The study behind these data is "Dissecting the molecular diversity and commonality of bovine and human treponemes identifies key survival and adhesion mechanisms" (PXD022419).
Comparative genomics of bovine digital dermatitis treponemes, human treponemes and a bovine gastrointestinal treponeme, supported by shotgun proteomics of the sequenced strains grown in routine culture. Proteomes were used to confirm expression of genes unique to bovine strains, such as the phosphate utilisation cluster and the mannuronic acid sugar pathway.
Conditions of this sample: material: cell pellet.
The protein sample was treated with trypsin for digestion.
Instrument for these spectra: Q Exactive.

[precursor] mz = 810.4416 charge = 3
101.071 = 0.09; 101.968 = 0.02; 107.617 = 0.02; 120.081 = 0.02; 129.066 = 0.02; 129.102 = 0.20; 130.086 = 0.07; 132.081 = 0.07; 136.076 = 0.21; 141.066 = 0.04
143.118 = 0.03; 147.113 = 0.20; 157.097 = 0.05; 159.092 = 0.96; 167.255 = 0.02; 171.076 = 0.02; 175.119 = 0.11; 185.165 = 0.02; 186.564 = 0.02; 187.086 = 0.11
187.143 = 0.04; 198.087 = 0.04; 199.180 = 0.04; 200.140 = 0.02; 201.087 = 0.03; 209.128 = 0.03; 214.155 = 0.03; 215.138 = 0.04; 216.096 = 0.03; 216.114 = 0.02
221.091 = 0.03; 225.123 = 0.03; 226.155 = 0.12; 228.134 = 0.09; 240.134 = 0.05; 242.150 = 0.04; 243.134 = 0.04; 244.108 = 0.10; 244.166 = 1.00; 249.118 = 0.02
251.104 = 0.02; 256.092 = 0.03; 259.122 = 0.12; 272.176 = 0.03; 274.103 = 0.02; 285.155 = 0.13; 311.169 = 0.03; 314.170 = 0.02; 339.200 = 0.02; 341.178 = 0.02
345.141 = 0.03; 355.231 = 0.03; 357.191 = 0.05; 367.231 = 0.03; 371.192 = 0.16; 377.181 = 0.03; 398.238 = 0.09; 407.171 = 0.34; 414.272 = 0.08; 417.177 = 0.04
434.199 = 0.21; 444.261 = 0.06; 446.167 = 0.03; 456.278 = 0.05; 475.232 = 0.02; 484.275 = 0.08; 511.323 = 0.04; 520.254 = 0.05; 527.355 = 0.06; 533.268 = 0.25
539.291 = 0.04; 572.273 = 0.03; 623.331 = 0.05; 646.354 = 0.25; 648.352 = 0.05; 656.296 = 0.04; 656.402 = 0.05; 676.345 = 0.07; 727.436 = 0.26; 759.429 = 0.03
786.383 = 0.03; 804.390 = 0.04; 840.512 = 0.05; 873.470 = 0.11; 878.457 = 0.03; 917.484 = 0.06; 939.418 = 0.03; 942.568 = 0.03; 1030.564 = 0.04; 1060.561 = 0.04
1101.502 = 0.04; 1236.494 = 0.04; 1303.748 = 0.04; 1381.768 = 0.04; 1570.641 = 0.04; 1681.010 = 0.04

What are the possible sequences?
1. YGWLGVQLIGTDANTIAELGIPK	0.99

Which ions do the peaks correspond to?
ion	m/z
Imm-Q	101.071
y1-H2O	129.102
y1-NH3	130.086
Imm-Y	136.076
y1	147.113
internal GV	157.097
Imm-W	159.092
internal TI-CO	187.143
internal NT-H2O	198.087
internal VQ-CO	200.140
internal AE	201.087
internal QL-CO	214.155
internal TI	215.138
internal NT	216.096
internal GW-CO	216.114
b2	221.091
internal EL-H2O	225.123
y2-H2O	226.155
internal VQ	228.134
internal QL	242.150
internal EL	243.134
internal GW	244.108
y2	244.166
internal GTD-H2O	256.092
internal GTD	274.103
internal GVQ	285.155
internal IAE	314.170
internal GTDA	345.141
internal QLI	355.231
internal GWL	357.191
internal AELG	371.192
internal LGVQ	398.238
b3	407.171
y4	414.272
b4	520.254
y5	527.355
a6	648.352
y6	656.402
b6	676.345
y7	727.436
b7-H2O	786.383
y8	840.512
b8	917.484
b9	1030.564

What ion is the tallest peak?
mz=244.166; ion=y2; description=the last 2 residues (PK), charge 1+

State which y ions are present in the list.
y1, y2, y4, y5, y6, y7 and y8.

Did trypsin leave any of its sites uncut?
Missed sites: 0.